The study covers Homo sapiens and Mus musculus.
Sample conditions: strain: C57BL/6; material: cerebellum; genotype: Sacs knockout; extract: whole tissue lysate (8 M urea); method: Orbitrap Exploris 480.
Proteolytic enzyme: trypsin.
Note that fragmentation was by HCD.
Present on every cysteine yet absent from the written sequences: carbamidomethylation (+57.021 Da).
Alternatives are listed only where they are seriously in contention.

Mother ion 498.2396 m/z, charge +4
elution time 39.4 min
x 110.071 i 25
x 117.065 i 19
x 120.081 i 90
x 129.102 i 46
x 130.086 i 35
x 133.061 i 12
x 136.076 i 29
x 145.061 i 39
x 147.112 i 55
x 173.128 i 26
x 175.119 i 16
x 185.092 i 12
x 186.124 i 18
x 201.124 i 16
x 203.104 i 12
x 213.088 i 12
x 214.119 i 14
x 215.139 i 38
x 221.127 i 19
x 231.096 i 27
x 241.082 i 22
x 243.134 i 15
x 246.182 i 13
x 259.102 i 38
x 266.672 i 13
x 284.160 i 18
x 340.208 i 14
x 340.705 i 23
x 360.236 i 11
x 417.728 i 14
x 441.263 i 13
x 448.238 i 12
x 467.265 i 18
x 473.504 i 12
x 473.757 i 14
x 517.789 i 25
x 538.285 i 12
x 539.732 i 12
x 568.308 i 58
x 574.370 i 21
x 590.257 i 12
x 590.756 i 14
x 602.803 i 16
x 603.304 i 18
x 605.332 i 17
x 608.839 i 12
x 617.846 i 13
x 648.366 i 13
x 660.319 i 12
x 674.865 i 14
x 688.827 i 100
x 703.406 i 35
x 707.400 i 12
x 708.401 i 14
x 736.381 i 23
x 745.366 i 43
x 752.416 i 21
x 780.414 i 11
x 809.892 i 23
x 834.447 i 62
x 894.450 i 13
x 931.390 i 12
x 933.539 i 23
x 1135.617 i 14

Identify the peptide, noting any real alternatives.
IEEELGDEARFAGHNFR
Certainty: 0.99

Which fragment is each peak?
110.071: immonium H, 120.081: immonium F, 175.119: y1, 215.139: a2, 243.134: b2, 538.285: y9++, 602.803: y10++, 603.304: y10++ iso1, 660.319: y11++, 688.827: y12++, 745.366: y13++, 809.892: y14++
Likely also present: SGNVTTVMETIGRK/3 at m/z 498.26, with 145.061: b2, 147.112: y1, 259.102: b3, 360.236: y3, 574.370: y5, 703.406: y6, 834.447: y7, 1135.617: y10